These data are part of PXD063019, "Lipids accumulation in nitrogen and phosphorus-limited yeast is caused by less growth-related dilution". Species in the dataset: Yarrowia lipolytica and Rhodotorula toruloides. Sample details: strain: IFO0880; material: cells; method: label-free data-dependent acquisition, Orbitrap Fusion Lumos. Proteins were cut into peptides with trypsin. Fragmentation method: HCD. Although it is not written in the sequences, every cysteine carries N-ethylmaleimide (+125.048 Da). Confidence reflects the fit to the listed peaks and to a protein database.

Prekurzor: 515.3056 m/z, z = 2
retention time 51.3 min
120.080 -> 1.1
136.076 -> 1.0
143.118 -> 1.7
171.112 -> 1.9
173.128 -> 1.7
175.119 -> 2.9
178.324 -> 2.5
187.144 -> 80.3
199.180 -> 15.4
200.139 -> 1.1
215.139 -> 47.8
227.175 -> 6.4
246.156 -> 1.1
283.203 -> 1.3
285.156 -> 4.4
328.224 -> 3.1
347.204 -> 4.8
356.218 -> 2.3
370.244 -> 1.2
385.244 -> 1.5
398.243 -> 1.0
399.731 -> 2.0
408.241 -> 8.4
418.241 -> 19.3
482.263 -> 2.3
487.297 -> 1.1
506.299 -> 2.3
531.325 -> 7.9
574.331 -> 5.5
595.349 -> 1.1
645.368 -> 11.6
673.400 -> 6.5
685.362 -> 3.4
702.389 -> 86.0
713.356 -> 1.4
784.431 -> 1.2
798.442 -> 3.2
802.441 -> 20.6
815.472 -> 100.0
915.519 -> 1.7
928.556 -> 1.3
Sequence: TLIGNLATAR
Match probability: 99%
Modified residues: none; Chemical formula: C44H80N14O14; Calculated monoisotopic mass: 1028.5978 Da; Error: -1.2 ppm; Bond coverage: 9 of 9; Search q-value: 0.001; Measured neutral mass: 1028.597 Da; Specificity: one end was not made by the enzyme
Interpreted peaks:
| m/z | ion |
|---|---|
| 143.118 | internal-IG-CO |
| 171.112 | internal-IG |
| 175.119 | y1 |
| 187.144 | a2 |
| 199.180 | internal-LI-CO |
| 215.139 | b2 |
| 227.175 | internal-LI |
| 246.156 | y2 |
| 285.156 | internal-IGN |
| 328.224 | b3 |
| 347.204 | y3 |
| 385.244 | b4 |
| 398.243 | internal-LIGN |
| 399.731 | y8-NH3++ |
| 408.241 | y8++ |
| 418.241 | y4 |
| 482.263 | b5-NH3 |
| 506.299 | precursor-H2O++ |
| 531.325 | y5 |
| 595.349 | b6-NH3 |
| 645.368 | y6 |
| 685.362 | y7-NH3 |
| 702.389 | y7 |
| 798.442 | y8-NH3 |
| 815.472 | y8 |
| 928.556 | y9 |